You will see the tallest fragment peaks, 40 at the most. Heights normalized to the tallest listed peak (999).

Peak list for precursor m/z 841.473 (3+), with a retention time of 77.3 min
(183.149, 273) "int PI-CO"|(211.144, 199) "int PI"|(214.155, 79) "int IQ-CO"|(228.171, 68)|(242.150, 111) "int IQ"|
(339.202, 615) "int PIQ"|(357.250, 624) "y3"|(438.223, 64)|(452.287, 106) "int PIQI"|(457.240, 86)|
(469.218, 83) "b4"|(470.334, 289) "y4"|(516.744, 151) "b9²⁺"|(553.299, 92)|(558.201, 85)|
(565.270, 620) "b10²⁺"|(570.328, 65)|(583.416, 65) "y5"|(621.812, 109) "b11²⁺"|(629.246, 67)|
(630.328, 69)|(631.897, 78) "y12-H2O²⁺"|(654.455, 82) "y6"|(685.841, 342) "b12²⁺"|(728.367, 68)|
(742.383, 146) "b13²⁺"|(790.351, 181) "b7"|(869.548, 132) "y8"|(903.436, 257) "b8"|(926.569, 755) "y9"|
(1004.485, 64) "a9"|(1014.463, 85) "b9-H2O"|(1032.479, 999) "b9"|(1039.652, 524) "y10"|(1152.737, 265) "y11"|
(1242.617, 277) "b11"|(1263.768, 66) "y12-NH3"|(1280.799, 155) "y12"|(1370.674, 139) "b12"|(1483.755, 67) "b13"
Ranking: {"PAYHSSFLEPIQIIGNTAILPLK": 0.99}
Chemical formula: C119H188N28O32
Theoretical neutral mass: 2521.3944 Da
Explained intensity: 92%
Bond coverage: 14 of 22
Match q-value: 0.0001
Protein: Actin-related protein 2/3 complex subunit 3 (PSYICH_LOCUS12778, A0A9P0CZ02)
Position in protein: 2-24
Observed mass: 2521.397 Da
Order taken from the database: P1-H4, S5-F7, N16-T17, P21-K23

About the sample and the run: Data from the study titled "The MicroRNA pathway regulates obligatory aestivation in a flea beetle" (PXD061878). Taxonomy: Psylliodes chrysocephalus. Protein digestion was performed with trypsin. MS/MS on Q Exactive, fragmentation by HCD.